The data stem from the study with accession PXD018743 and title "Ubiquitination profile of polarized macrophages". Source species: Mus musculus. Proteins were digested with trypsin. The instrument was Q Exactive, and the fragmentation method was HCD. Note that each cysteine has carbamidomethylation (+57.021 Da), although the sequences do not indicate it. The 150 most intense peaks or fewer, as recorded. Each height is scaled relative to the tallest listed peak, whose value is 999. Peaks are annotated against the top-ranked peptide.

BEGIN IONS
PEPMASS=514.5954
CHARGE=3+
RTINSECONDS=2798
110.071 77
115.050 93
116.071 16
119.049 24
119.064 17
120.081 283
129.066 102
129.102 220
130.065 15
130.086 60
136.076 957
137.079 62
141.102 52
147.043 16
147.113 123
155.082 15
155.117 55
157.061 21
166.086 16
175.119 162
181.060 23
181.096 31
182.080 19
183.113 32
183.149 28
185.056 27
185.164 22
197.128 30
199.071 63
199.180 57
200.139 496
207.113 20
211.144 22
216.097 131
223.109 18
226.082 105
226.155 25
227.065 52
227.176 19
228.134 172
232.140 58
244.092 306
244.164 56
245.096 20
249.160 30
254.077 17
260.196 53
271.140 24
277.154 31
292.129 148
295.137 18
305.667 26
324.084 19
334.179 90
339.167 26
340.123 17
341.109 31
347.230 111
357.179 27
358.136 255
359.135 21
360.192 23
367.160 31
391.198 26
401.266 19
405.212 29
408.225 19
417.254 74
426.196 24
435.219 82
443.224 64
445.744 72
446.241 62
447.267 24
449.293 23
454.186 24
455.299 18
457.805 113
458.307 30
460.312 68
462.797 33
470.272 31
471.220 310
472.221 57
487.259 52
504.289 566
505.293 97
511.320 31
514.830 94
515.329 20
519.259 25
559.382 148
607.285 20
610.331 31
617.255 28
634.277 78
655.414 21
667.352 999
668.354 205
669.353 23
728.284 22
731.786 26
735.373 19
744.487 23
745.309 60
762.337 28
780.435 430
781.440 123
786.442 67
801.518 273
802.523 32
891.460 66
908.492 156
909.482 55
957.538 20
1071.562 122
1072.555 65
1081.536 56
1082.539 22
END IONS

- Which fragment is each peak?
  m/z 175.12: y1+
m/z 417.25: y2+
m/z 504.29: y3+
m/z 667.35: y4+
m/z 334.18: y4++
m/z 780.44: y5+
m/z 908.49: y6+
m/z 1071.56: y7+
m/z 244.09: b2+
m/z 358.14: b3+
m/z 471.22: b4+
m/z 634.28: b5+
m/z 762.34: b6+
m/z 487.26: y3-NH3+
m/z 891.46: y6-NH3+
m/z 445.74: y6-H2O++
m/z 226.08: b2-H2O+
m/z 227.07: b2-NH3+
m/z 340.12: b3-H2O+
m/z 341.11: b3-NH3+
m/z 617.26: b5-NH3+
m/z 745.31: b6-NH3+
m/z 216.10: a2+
m/z 443.22: a4+
m/z 200.14: int(NI-CO)
m/z 228.13: int(NI)
m/z 249.16: int(IY-CO)
m/z 277.15: int(IY)
m/z 292.13: int(YQ)
m/z 339.17: int(ENI-H2O)
m/z 357.18: int(ENI)
m/z 391.20: int(NIY)
m/z 405.21: int(IYQ)
m/z 519.26: int(NIYQ)
m/z 136.08: immonium Y
m/z 137.08: immonium Y isotope
m/z 245.10: b2+ isotope
m/z 359.14: b3+ isotope
m/z 446.24: y6-H2O++ isotope
m/z 472.22: b4+ isotope
m/z 505.29: y3+ isotope
m/z 668.35: y4+ isotope
m/z 669.35: y4+ 2nd isotope
m/z 781.44: y5+ isotope

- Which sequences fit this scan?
  1. NENIYQIYSK[GG]R (99%)

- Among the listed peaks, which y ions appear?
  y1, y2, y3, y4, y5, y6 and y7.

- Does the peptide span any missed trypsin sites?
  Missed sites: 0.